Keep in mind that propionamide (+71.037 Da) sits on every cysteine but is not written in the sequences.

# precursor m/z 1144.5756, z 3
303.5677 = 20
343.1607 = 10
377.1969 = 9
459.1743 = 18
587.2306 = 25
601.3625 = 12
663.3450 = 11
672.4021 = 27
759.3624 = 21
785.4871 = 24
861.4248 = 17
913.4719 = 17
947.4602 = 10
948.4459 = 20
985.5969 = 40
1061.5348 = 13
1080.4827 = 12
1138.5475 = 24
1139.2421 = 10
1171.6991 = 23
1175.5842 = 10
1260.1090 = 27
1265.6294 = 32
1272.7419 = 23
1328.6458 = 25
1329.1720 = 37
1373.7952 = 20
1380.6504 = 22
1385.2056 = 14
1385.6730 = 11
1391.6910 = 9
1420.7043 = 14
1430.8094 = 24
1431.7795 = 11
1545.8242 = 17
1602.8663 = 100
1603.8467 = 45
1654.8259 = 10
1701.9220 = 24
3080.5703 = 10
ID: LSDLYALHGILTNAGDFLHDGFLSGAQIDMAR (0.90)
Mods: none; Molecular formula: C153H235N41O47S; Precursor error: +2.0 ppm; Share of listed intensity explained: 33%; From protein: Acyl-coenzyme A oxidase (ACOX2, A0AAA9TCA5); Organism: Bos taurus; Order taken from the database: L1-Y5, G9-D16, F17-L18, G21-F22, G25-D29, M30-R32
Peak annotations:
y3 377.20
b6 663.35
y14++ 759.36
y8 861.42
b8 913.47
y9 948.45
y10 1061.53
prec-H2O+++ 1138.55
y24++ 1260.11
y12 1265.63
y25++ 1328.65
y13 1380.65
y26++ 1385.21
y27++ 1420.70
b16 1654.83
Probably mixed in: VQDDEVGDGTTSVTVLAAELLR (2+), giving b3 343.16, b5 587.23, y5 601.36, y6 672.40, y7 785.49, y9 985.60, y11 1171.70, y12 1272.74, y13 1373.80, y14 1430.81, y16 1602.87, y17 1701.92

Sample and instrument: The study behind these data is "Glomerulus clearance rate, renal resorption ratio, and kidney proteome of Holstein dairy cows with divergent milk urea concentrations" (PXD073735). Species sampled: Bos taurus. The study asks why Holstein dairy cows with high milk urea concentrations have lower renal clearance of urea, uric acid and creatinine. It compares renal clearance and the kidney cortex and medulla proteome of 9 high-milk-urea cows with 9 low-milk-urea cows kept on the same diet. The sample: strain: German Holstein; material: kidney cortex and medulla; medium: total mixed ration, 15% crude protein. Digestion protease: trypsin. Data were collected on Q Exactive HF.